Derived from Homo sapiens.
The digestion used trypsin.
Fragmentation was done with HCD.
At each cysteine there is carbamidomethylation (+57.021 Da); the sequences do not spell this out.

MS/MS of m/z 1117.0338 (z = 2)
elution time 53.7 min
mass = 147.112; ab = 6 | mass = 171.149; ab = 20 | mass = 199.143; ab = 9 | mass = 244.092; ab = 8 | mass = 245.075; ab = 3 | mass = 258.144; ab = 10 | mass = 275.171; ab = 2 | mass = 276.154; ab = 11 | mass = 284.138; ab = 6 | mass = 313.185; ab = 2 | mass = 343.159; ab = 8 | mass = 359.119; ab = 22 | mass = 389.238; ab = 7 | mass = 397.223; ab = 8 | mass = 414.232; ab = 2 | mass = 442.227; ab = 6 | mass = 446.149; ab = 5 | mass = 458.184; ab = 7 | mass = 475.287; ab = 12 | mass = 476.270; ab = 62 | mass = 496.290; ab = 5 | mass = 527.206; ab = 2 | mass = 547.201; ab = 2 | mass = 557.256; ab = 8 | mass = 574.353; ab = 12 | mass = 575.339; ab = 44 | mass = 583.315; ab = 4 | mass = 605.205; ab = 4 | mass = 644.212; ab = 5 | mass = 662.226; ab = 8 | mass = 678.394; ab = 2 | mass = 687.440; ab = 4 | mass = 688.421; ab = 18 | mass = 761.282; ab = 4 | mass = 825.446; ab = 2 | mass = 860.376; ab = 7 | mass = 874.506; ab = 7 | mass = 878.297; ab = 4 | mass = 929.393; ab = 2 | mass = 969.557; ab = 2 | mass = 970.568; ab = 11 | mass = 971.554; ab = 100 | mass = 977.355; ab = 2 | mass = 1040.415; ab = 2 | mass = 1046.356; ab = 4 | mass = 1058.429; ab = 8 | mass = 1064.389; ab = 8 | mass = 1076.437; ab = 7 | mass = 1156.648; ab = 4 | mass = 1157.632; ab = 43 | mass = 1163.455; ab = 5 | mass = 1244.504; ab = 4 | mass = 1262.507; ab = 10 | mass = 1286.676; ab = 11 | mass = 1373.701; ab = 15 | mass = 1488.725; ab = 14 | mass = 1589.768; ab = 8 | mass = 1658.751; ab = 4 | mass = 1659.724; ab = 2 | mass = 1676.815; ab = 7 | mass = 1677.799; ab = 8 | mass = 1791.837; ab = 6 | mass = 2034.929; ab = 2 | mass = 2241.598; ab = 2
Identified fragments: {"y1 +K": 147.112, "y2 +Q(deam)": 276.154, "y3 +I": 389.238, "y4 +S": 476.270, "y5 +V": 575.339, "y6 +I": 688.421, "y7 +W": 874.506, "y8 +P": 971.554, "y9 +W": 1157.632, "y10 +E": 1286.676, "y11 +S": 1373.701, "y12 +D": 1488.725, "y13 +T": 1589.768, "y14 +S": 1676.815, "y15 +D": 1791.837, "y18 +GGE": 2034.929, "b2 +VV": 199.143, "b4 +GG": 313.185, "b5 +E": 442.227, "b6 +D": 557.256, "b11": 1076.437, "b12 +W": 1262.507, "b15 +PWI": 1658.751, "y2-H2O": 258.144, "b10-H2O": 929.393, "b11-H2O": 1058.429, "b12-H2O": 1244.504, "a2": 171.149, "a5": 414.232, "internal GGE": 244.092, "internal ED": 245.075, "internal WP": 284.138, "internal VGGE": 343.159, "internal GGED": 359.119, "internal PWI": 397.223, "internal PWIV": 496.290}
Candidate: VVGGEDSTDSEWPWIVSIQ(deam)K
Match confidence: near certain, 99%
Modified residues: deamidation on Q19 | Precursor mass error: -2.5 ppm | Share of listed intensity explained: 79% | Cleavages seen: 17 of 19 | From protein: Brain-specific serine protease 4 (PRSS22, Q9GZN4) | Protein positions: 50-69